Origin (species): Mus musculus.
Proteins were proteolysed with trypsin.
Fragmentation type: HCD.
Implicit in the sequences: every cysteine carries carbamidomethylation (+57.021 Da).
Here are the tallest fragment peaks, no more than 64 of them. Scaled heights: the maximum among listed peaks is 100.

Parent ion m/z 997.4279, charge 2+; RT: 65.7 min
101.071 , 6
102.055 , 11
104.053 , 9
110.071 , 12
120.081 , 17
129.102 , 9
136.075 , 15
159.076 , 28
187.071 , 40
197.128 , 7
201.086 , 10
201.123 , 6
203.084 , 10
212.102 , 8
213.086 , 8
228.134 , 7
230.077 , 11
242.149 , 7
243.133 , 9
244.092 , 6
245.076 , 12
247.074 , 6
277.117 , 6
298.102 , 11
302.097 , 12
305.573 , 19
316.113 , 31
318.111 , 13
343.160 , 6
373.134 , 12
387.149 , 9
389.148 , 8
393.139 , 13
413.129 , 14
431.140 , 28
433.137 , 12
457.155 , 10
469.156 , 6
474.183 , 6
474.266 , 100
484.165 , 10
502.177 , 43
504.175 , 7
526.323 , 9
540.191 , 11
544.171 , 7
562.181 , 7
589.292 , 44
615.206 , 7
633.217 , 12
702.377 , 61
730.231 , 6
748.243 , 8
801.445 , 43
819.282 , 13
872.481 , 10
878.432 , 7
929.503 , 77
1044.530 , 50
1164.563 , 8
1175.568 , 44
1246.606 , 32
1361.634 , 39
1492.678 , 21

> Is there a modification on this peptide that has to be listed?
No, nothing to report.

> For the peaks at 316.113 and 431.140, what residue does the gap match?
Spacing 115.027 -> aspartate (D), residue mass 115.027.

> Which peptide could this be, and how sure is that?
DAEDAMDAMDGAVLDGREL
Confidence: very strong

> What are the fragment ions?
102.055 -> E immonium, 104.053 -> M immonium, 159.076 -> a2, 187.071 -> b2, 201.086 -> AE internal, 203.084 -> AM internal, 228.134 -> GAV internal, 243.133 -> y2-18, 244.092 -> DGA internal, 245.076 -> ED internal, 247.074 -> MD internal, 298.102 -> b3-18, 316.113 -> b3, 318.111 -> DAM internal, 343.160 -> DGAV internal, 387.149 -> AEDA internal, 389.148 -> AMDA internal, 413.129 -> b4-18, 431.140 -> b4, 433.137 -> DAMD internal, 474.183 -> a5, 474.266 -> y4, 484.165 -> b5-18, 502.177 -> b5, 589.292 -> y5, 615.206 -> b6-18, 633.217 -> b6, 702.377 -> y6, 730.231 -> b7-18, 748.243 -> b7, 801.445 -> y7, 819.282 -> b8, 872.481 -> y8, 929.503 -> y9, 1044.530 -> y10, 1175.568 -> y11, 1246.606 -> y12, 1361.634 -> y13, 1492.678 -> y14

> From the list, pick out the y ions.
y4, y5, y6, y7, y8, y9, y10, y11, y12, y13 and y14.

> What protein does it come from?
Serine/arginine-rich splicing factor 2 (Srsf2, Q62093), residues 67 to 85.

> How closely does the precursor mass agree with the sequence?
m/z calculated: 997.4275. Resulting error: +0.4 ppm.